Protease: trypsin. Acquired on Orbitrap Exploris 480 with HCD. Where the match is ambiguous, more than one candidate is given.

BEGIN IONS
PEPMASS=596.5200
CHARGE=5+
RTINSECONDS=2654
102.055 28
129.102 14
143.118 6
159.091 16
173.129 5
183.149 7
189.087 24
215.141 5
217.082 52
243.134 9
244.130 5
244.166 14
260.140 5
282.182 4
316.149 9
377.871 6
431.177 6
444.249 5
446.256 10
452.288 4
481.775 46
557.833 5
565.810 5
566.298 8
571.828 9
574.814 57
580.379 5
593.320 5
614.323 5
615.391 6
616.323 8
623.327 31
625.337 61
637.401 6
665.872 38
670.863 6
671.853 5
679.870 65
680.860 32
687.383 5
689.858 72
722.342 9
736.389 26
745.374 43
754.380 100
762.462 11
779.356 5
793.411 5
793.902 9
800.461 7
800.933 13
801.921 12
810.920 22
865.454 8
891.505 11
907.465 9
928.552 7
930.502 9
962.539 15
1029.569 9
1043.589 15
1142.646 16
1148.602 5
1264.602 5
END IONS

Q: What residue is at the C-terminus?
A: K = lysine.

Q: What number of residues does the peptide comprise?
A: Residues: 26.

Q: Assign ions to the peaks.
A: 244.166 (y2 +PK), 615.391 (y5 +SRK), 762.462 (y6 +F), 891.505 (y7 +E), 446.256 (y7++), 962.539 (y8 +A), 481.775 (y8++), 574.814 (y9++ +W), 625.337 (y10++ +T), 689.858 (y11++ +E), 754.380 (y12++ +E), 810.920 (y13++ +I), 217.082 (b2 +SE), 316.149 (b3 +V), 431.177 (b4 +D), 722.342 (b6 +KY), 779.356 (b7 +G), 623.327 (b12++), 679.870 (b13++ +I), 800.933 (b15++ +IE), 865.454 (b16++ +E), 129.102 (y1-H2O), 565.810 (y9-H2O++), 566.298 (y9-NH3++), 680.860 (y11-H2O++), 745.374 (y12-H2O++), 801.921 (y13-H2O++), 614.323 (b12-H2O++), 670.863 (b13-H2O++), 189.087 (a2), 215.141 (internal-IE-CO), 243.134 (internal-IE), 244.130 (internal-DK), 282.182 (internal-PLA), 452.288 (internal-PLAGI), 102.055 (Imm-E), 159.091 (Imm-W)

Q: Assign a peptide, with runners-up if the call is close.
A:
1) SEVDKYGKPLAGIIEETWAEFSRKPK [confident, 99%]

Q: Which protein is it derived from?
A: Thioredoxin family protein (Amuc_0852, B2UQF0), residues 165 to 190.

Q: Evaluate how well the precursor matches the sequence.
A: The calculated m/z comes out at 596.5183, for an error of +2.9 ppm.

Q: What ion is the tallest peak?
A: m/z 754.380 is assigned as y12++, that is, the last 12 residues (EETWAEFSRKPK), charge 2+.